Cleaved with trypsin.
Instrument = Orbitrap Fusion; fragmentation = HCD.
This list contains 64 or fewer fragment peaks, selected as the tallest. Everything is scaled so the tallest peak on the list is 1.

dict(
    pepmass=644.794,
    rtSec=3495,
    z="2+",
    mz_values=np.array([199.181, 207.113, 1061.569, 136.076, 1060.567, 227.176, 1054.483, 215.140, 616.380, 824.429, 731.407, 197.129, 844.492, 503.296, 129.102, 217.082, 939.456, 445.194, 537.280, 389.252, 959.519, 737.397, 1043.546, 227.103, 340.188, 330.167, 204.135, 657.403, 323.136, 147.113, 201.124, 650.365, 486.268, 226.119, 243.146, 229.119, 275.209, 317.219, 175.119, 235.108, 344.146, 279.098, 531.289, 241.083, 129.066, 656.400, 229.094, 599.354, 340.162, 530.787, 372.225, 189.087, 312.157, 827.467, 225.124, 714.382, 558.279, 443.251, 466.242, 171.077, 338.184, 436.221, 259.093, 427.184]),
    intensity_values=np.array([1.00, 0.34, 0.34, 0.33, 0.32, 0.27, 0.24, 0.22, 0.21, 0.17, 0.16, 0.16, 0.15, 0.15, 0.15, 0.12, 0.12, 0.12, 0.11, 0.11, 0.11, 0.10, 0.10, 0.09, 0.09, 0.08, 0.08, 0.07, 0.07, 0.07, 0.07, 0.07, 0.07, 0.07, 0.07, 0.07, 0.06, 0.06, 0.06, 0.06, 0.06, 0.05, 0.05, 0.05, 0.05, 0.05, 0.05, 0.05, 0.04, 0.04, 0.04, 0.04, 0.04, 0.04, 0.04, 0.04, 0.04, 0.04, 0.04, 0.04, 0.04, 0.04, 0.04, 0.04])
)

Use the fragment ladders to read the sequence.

In neutral form, the 2+ precursor at m/z 644.794 has a mass of 1287.573 Da.

Reading the y ions from the C-terminus, with water plus a proton (19.018) as the start:
y1 175.119: +156.101 = R
y2 338.184: +163.065 = Y
y3 466.242: +128.058 = Q
y4 537.280: +71.038 = A
y5 650.365: +113.085 = L/I
y6 737.397: +87.032 = S
y7 824.429: +87.032 = S
y8 939.456: +115.027 = D
y9 1054.483: +115.027 = D
Subtracting the last y ion from MH+: 234.10 = a gap that may be A + Y, or F + S, or H + P (this step gives no order)

Together the steps give [234.10]DDSSLAQYR, with each open stretch written as its mass. Each L may be isoleucine.

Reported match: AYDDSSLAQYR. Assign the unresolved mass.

AY weighs 234.100, for the gap of 234.10.
The whole peptide comes to 1287.573 Da, against 1287.573 measured.

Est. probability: 0.99
Peaks accounted for:
imm(Y)	136.076
y1	175.119
a2	207.113
b2	235.108
y2	338.184
y3	466.242
y4	537.280
y5	650.365
y6	737.397
y7	824.429
y8	939.456
y9	1054.483
Likely co-fragmented peptide: IITDLDLNNKK, 2+, precursor 643.87. Ions: y1 147.113, b2 227.176, y2 275.209, y3 389.252, b4 443.251, y4 503.296, y5 616.380, y6 731.407, y7 844.492, y8 959.519, y9 1060.567